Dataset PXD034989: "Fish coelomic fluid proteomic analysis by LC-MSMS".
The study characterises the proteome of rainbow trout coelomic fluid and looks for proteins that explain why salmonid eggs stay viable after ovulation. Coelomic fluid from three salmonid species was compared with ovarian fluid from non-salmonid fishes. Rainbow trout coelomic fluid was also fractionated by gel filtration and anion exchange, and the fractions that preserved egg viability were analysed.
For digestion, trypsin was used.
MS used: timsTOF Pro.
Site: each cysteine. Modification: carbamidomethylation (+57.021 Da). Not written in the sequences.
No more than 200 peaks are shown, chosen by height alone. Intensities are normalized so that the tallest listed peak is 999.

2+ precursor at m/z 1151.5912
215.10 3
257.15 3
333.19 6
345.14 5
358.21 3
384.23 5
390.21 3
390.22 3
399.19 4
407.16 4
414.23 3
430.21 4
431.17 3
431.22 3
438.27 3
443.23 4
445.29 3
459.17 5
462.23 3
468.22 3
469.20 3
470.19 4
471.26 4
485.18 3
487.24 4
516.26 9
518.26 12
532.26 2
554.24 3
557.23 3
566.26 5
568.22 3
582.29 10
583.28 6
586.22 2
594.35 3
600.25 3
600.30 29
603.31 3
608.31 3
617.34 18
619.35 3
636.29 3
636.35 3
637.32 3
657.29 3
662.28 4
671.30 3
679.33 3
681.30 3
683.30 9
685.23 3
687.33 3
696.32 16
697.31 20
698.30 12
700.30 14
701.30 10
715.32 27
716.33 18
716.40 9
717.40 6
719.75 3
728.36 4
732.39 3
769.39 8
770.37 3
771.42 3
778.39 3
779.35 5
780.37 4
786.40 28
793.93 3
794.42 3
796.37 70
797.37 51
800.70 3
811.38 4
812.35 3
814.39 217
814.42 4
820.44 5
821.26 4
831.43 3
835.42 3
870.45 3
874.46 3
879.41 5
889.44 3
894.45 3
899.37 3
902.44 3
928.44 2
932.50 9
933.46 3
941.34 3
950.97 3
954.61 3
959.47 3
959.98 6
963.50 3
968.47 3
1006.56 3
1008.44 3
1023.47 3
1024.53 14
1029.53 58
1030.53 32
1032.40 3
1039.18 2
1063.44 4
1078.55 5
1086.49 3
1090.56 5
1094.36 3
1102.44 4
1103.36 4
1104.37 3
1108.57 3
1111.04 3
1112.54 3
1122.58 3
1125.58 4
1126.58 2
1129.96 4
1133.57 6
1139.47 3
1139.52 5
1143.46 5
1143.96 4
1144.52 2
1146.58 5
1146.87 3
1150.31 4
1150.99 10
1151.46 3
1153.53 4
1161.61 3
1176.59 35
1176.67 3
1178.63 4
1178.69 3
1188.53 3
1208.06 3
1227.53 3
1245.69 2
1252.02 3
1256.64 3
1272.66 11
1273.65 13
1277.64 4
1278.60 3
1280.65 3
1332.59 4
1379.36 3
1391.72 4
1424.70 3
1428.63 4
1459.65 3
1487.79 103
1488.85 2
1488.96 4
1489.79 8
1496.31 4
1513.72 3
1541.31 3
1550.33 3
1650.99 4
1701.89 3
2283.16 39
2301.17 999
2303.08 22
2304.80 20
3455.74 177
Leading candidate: GNVLSEDVPLTFPTDVVQGSAR at M+1
Certainty: 90%
Runners-up: none in contention
Monoisotopic mass: 2300.1648 Da
Intensity explained: 70%
Bond coverage: 16 of 21
Stretches of unproven order: N2-L4, P9-L10, S20-R22
Fragment annotation: 333.19 y3, 390.21 y4, 518.26 y5, 617.34 y6, 716.40 y7, 831.43 y8, 932.50 y9, 1029.53 y10, 1176.59 y11, 1277.64 y12, 1487.79 y14, 793.93 y15++, 1701.89 y16, 959.47 y18++, 1122.58 y21++, 384.23 b4, 471.26 b5, 600.30 b6, 715.32 b7, 814.39 b8, 1024.53 b10, 1125.58 b11, 1272.66 b12, 950.97 y18-NH3++, 582.29 b6-H2O, 583.28 b6-NH3, 697.31 b7-H2O, 796.37 b8-H2O, 1108.57 b11-NH3, 687.33 a7, 786.40 a8, 2301.17 prec, 414.23 int. NVLS, 716.33 b7 M+1, 717.40 y7 M+1, 797.37 b8-H2O M+1, 1030.53 y10 M+1, 1126.58 b11 M+1